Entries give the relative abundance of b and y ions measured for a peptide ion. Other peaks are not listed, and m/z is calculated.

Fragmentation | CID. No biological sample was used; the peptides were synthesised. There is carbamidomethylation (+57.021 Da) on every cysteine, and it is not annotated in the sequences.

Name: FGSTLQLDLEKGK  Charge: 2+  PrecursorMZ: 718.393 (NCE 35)
204.134 40 y2
205.097 20 b2
292.129 50 b3
332.229 250 y3
393.177 40 b4
401.737 40 y7^2
461.272 230 y4
465.766 10 y8^2
506.261 90 b5
522.308 80 y9^2
572.832 290 y10^2
574.356 739 y5
616.348 430 y11^2
616.830 270 b11^2
634.320 120 b6
644.859 390 y12^2
689.383 719 y6
747.404 100 b7
802.467 969 y7
862.430 330 b8
930.525 999 y8
975.515 80 b9
1043.609 450 y9
1104.557 180 b10
1144.657 110 y10
1231.689 50 y11
1232.652 130 b11
1288.711 30 y12
1289.674 90 b12

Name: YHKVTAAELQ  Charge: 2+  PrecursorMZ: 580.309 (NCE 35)
260.160 250 y2
301.130 330 b2
386.211 20 b7^2
389.203 50 y3
429.224 70 b3
430.248 30 y8^2
450.732 120 b8^2
460.240 90 y4
498.777 310 y9^2
507.274 999 b9^2
528.293 180 b4
531.277 130 y5
629.341 130 b5
632.325 80 y6
700.378 150 b6
731.393 100 y7
771.415 270 b7
859.488 569 y8
900.457 450 b8
996.547 30 y9
1013.541 899 b9

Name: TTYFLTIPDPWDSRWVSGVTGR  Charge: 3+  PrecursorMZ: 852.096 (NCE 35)
489.278 10 y5
513.234 20 b4
552.799 150 y10^2
576.310 30 y6
626.318 50 b5
675.378 20 y7
703.352 10 y12^2
727.366 40 b6
751.879 999 y13^2
809.392 50 y14^2
840.450 150 b7
857.918 110 y15^2
861.458 20 y8
914.460 270 y16^2
964.984 509 y17^2
989.989 20 b16^2
1017.559 20 y9
1021.526 180 y18^2
1095.061 170 y19^2
1104.591 20 y10
1176.592 50 y20^2

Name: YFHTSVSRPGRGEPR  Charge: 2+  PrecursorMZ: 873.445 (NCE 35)
272.172 533 y2
448.198 133 b3
458.236 200 y4
636.278 133 b5
671.358 67 y6
718.379 133 y13^2
735.346 67 b6
737.863 866 b13^2
768.411 400 y7
786.389 999 b14^2
822.378 266 b7
978.479 333 b8
1132.553 133 b10
1288.655 200 b11
1345.676 400 b12
1474.719 666 b13

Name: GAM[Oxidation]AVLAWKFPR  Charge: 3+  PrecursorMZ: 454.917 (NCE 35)
272.172 10 y2
276.101 70 b3
347.138 30 b4
367.211 20 y5^2
402.729 60 y6^2
419.240 50 y3
446.207 50 b5
508.806 150 y8^2
544.324 739 y9^2
546.289 20 b10^2
547.335 20 y4
559.291 30 b6
617.842 999 y10^2
653.360 10 y11^2

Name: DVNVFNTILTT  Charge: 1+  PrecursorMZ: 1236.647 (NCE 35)
428.214 30 b4
575.282 30 b5
689.325 60 b6
790.373 150 b7
809.440 60 y7
903.457 659 b8
1016.541 849 b9
1117.589 999 b10
1121.620 40 y10